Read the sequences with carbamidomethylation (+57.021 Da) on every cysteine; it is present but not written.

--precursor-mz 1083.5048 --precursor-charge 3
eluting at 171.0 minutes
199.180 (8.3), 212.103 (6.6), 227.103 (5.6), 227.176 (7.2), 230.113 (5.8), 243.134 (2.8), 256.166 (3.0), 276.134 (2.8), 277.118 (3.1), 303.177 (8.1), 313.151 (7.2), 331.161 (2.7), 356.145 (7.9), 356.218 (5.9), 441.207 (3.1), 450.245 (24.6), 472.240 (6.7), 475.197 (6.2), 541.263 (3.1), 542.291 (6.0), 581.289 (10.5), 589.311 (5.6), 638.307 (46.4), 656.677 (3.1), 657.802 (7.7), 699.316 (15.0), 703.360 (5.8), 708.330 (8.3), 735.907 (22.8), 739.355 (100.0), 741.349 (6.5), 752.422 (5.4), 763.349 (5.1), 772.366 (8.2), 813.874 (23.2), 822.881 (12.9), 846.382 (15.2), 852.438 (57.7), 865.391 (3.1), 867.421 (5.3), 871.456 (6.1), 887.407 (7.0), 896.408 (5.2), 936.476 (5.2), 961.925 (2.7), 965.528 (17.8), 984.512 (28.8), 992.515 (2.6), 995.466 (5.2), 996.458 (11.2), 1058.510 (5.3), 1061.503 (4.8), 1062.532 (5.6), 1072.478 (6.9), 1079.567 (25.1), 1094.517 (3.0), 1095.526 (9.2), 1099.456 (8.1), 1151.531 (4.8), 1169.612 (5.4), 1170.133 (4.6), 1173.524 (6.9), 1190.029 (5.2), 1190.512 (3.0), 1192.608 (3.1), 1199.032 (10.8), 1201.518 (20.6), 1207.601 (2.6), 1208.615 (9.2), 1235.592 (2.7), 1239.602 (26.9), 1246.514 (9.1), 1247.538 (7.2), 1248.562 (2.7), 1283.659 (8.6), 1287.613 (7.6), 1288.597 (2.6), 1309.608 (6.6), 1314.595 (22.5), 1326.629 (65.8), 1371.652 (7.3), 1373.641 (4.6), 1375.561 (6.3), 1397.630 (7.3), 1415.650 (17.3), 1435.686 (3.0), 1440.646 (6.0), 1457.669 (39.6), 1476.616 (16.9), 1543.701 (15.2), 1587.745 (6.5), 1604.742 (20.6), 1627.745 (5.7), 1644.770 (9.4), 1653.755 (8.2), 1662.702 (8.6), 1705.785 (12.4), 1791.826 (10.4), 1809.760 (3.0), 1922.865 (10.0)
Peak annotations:
- 739.355: y6
- 1326.629: y11
- 852.438: y7
- 638.307: y5
- 1457.669: y12
- 1239.602: y10
- 1079.567: y9
- 450.245: y3
- 813.874: b13-H2O²⁺
- 1314.595: b10
- 1604.742: y13
- 1201.518: b9
- 965.528: y8
- 1415.650: b11
- 1543.701: b12
- 846.382: b6
- 699.316: b5
- 822.881: b13²⁺
- 1705.785: y14
- 996.458: b16-H2O²⁺
- 1199.032: b19²⁺
- 581.289: y4
- 1791.826: b14
- 1922.865: b15
- 1644.770: b13
- 708.330: b11²⁺
- 199.180: LI-CO internal
- 772.366: b12²⁺
- 303.177: y2
- 356.145: PEE internal
- 657.802: b10²⁺
- 1397.630: b11-H2O
- 227.176: LI internal
- 313.151: TQT-H2O internal
- 887.407: b14-H2O²⁺
- 1072.478: b8
- 1173.524: a9
- 472.240: ELTQ internal
- 1309.608: y11-NH3
- 212.103: TQ-H2O internal
- 475.197: SCNL internal
- 1440.646: y12-NH3
- 230.113: TQ internal
- 1627.745: b13-NH3
- 227.103: PE internal
- 1062.532: y9-NH3
- 896.408: b14²⁺
- 1190.029: b19-H2O²⁺
- 763.349: b12-H2O²⁺
- 1190.512: b19-NH3²⁺
- 243.134: EL internal
- 276.134: FQ internal
- 961.925: b15²⁺
- 331.161: TQT internal
Matches:
#1 YSEYRFPEELTQTFMSCNLITGMFQR 0.99
Modifications: only the fixed ones; Theoretical neutral mass: 3247.4777 Da; Precursor mass error: +4.6 ppm; Matched intensity: 73%; Bonds covered: 19 of 25; From protein: Elongation factor 1-gamma (EEF1G, P26641); Measured neutral mass: 3247.493 Da; Stretches of unproven order: Y1-R5, P7-E8, Q25-R26

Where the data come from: This sample is of Homo sapiens origin. Conditions of this sample: run type: fraction series; material: cell lysate tryptic digest; method: 2D SCX-RP UHPLC-MS/MS, long gradients; fraction: SCX 100 mM salt step. Fragmentation used: HCD.